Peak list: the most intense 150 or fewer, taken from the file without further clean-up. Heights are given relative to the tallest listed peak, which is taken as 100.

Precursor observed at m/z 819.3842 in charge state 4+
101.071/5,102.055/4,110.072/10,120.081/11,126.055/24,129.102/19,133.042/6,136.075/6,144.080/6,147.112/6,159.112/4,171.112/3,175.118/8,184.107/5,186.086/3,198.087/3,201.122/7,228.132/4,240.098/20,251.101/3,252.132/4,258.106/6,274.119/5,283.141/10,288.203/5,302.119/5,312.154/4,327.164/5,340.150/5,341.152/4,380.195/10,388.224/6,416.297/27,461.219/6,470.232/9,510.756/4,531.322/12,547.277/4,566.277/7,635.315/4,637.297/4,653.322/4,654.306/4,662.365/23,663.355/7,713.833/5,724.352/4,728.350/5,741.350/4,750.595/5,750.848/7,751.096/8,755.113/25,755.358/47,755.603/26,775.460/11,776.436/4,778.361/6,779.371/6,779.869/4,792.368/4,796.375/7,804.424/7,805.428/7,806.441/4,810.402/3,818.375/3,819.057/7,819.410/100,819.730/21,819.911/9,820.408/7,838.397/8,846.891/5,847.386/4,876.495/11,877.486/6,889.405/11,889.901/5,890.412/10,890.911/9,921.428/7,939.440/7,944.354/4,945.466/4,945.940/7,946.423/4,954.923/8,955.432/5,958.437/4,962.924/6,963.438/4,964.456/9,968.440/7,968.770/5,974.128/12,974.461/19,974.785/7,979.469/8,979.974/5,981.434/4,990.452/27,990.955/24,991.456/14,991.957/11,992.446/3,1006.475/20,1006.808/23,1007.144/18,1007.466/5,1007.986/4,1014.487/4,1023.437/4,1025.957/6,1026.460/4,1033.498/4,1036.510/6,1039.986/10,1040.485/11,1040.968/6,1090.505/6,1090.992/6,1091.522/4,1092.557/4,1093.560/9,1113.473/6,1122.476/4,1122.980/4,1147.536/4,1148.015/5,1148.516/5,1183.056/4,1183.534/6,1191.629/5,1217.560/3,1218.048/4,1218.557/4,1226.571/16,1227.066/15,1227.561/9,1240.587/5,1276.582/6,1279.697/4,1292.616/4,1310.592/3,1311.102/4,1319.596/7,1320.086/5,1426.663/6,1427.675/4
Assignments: 101.071 is imm Q; 102.055 is imm E; 110.072 is imm H; 120.081 is imm F; 129.102 is y1-H2O; 133.042 is imm C(cam); 147.112 is y1; 171.112 is int. VA; 186.086 is int. GQ; 201.122 is int. TV; 240.098 is b2-H2O; 252.132 is int. PPG; 258.106 is b2; 283.141 is int. PGQ; 327.164 is a3; 380.195 is int. PPGQ; 388.224 is y6++; 416.297 is y3; 531.322 is y4; 547.277 is y9++; 637.297 is b6; 662.365 is y5; 713.833 is y12++; 775.460 is y6; 778.361 is y13++; 838.397 is y14-NH3++; 846.891 is y14++; 847.386 is y14++ M+1; 876.495 is y7; 945.940 is y16-H2O++; 946.423 is y16-NH3++; 954.923 is y16++; 955.432 is y16++ M+1; 963.438 is b10-H2O; 964.456 is b10-NH3; 974.128 is y27+++; 974.461 is y27+++ M+1; 981.434 is y17-H2O++; 990.452 is y17++; 990.955 is y17++ M+1; 991.456 is y17++ M+2; 991.957 is y17++ M+3; 1006.475 is y28+++; 1006.808 is y28+++ M+1; 1007.144 is y28+++ M+2; 1036.510 is y8; 1039.986 is y18++; 1040.485 is y18++ M+1; 1090.505 is y19++; 1093.560 is y9; 1147.536 is y20++; 1183.056 is y21++; 1217.560 is y22-H2O++; 1226.571 is y22++; 1227.066 is y22++ M+1; 1227.561 is y22++ M+2; 1310.592 is y24-H2O++; 1311.102 is y24-H2O++ M+1; 1319.596 is y24++; 1426.663 is y12; 1427.675 is y12 M+1
Peptide candidates:
1. (+42.01)-TNPPGQSVSANTVAESHEGEFGC(+57.02)TLMDLRK: 99%
Calculated mass: 3273.5030 Da
Explained intensity: 46%
Protein match: Plasma membrane calcium-transporting ATPase 4 (Atp2b4, Q6Q477)
Position in protein: 2-31
Protein's organism: Mus musculus
Stretches of unproven order: T1-N2, P4-Q6, S7-V8, E15-S16, G19-F21, L28-R29

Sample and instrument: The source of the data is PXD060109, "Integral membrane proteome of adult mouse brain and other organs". Sample: Mus musculus. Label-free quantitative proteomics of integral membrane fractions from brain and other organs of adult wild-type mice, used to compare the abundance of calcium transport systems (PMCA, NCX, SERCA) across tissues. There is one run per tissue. The sample: genotype: wild type; material: forebrain; extract: integral membrane fraction (carbonate-extracted); time: adult. Proteins were cut into peptides with trypsin.